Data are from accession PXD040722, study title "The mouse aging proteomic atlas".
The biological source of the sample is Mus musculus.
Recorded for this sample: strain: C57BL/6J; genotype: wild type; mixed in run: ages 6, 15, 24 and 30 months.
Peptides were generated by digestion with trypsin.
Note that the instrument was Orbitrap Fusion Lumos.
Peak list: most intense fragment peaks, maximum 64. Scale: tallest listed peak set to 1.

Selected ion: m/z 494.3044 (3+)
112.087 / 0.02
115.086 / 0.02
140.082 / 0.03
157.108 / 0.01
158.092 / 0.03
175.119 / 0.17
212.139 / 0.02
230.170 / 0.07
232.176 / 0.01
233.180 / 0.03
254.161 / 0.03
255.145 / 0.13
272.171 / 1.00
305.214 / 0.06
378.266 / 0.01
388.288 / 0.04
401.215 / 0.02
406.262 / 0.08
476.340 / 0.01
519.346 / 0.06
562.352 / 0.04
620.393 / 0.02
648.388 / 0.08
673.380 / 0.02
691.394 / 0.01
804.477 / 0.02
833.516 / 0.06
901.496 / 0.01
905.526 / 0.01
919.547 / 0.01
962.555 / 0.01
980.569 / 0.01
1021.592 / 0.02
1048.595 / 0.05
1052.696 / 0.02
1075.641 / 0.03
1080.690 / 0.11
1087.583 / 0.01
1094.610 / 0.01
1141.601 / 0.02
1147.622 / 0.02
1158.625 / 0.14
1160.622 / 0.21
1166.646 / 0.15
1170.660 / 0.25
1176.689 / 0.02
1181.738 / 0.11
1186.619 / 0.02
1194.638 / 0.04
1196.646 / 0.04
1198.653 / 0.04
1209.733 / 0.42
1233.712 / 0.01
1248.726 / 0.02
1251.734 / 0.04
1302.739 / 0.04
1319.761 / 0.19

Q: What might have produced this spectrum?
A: (+304.21)-TLEK(+304.21)EPR
Confidence: almost certain

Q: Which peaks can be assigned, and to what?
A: imm R-NH3 = 112.09, y1-H2O = 157.11, y1-NH3 = 158.09, y1 = 175.12, y2-H2O = 254.16, y2-NH3 = 255.15, y2 = 272.17, intact tag = 305.21, a1 = 378.27, y3 = 401.22, b1 = 406.26, b2 = 519.35, EK(+304.21) internal = 562.35, a3 = 620.39, b3 = 648.39, EK(+304.21)E-H2O internal = 673.38, EK(+304.21)E internal = 691.39, LEK(+304.21)E internal = 804.48, y4 = 833.52, y5 = 962.56, a4 = 1052.70, y6 = 1075.64, b4 = 1080.69, a5 = 1181.74, b5 = 1209.73

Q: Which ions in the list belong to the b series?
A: b1, b2, b3, b4 and b5.

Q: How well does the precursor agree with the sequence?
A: The calculated m/z comes out at 494.3042, for an error of +0.5 ppm.